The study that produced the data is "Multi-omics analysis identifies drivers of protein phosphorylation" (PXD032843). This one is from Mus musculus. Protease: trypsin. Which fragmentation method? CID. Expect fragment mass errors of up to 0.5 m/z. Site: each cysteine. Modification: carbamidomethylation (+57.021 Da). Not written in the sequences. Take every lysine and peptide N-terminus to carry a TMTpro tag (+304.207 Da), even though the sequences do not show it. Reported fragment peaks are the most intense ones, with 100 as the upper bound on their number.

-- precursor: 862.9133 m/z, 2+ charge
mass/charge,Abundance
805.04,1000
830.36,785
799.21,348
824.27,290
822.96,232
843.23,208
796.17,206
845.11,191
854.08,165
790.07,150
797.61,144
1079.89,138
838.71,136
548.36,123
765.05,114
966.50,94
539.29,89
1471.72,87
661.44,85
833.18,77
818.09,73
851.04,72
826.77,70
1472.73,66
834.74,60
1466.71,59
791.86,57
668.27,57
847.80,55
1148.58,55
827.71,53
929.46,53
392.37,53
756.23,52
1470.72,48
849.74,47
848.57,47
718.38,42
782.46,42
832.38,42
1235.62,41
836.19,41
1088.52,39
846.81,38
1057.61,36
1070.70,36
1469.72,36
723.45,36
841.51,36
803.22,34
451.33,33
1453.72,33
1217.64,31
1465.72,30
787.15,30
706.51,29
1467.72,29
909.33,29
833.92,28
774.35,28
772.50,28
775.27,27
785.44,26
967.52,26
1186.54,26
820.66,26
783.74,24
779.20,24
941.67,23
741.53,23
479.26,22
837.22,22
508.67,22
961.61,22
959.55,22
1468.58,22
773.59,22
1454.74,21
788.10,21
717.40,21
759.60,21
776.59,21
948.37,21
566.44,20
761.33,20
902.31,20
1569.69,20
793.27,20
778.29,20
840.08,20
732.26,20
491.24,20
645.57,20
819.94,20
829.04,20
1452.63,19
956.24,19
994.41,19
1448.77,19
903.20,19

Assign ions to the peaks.
539.29 y4
668.27 y5 +E
796.17 y6 +Q
909.33 y7 +L
966.50 y8 +G
392.37 b1 +S
479.26 b2 +S
929.46 b6
1057.61 b7 +Q
1186.54 b8 +E
1148.58 y10-H3PO4
1235.62 y11-H3PO4
548.36 b3-H3PO4
661.44 b4-H3PO4
741.53 b4-H2O
718.38 b5-H3PO4
959.55 b7-H3PO4
1088.52 b8-H3PO4
1452.63 b11-H3PO4
451.33 a2
854.08 precursor-H2O²⁺
967.52 y8+i

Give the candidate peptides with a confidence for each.
SSS[+79.9663]LGLQEYNSR
Est. probability: 0.95

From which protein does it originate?
Rab11 family-interacting protein 3 (Rab11fip3, Q8CHD8), residues 937 to 948.

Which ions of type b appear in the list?
b1, b2, b6, b7 and b8.

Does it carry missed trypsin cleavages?
Missed cleavages: none.

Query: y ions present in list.
y4, y5, y6, y7 and y8.